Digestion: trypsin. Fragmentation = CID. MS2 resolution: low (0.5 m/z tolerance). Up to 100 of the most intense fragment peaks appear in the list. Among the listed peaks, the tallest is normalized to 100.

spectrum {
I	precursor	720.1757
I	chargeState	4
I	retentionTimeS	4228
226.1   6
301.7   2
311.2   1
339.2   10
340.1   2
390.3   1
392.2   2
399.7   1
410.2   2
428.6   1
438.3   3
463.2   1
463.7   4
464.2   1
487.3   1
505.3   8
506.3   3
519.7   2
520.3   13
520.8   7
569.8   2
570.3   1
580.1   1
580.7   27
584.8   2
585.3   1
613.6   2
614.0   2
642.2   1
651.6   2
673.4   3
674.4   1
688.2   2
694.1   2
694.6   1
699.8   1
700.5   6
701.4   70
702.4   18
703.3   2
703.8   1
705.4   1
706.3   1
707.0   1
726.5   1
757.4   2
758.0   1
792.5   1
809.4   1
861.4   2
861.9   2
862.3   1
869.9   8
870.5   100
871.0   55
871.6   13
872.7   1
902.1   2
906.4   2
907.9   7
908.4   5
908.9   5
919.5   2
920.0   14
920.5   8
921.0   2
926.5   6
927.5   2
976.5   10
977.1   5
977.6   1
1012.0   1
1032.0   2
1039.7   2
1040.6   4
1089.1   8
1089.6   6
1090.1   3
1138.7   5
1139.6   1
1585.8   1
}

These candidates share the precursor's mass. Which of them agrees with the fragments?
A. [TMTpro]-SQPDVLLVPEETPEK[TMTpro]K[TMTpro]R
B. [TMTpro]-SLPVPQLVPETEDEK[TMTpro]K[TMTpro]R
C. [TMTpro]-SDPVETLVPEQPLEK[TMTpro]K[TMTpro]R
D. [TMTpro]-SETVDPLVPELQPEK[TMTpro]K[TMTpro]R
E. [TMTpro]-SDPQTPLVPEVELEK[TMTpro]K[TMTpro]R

B. Compare the matched b and y ions: 7 for A, 24 for B, 7 for C, 7 for D and 7 for E.

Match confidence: 99%
Matched peaks:
mz,ion
392.2,b1
505.3,b2
506.3,b2 isotope
520.3,y3^2+ or b7^2+
569.8,b8^2+
580.7,y9^3+
701.4,b4
702.4,b4 isotope
757.4,y7^2+
870.5,y9^2+
908.4,b6-H2O
920.0,y10^2+ or b14^2+
926.5,b6
927.5,b6 isotope
976.5,y11^2+
1040.6,y12^2+
1089.1,y13^2+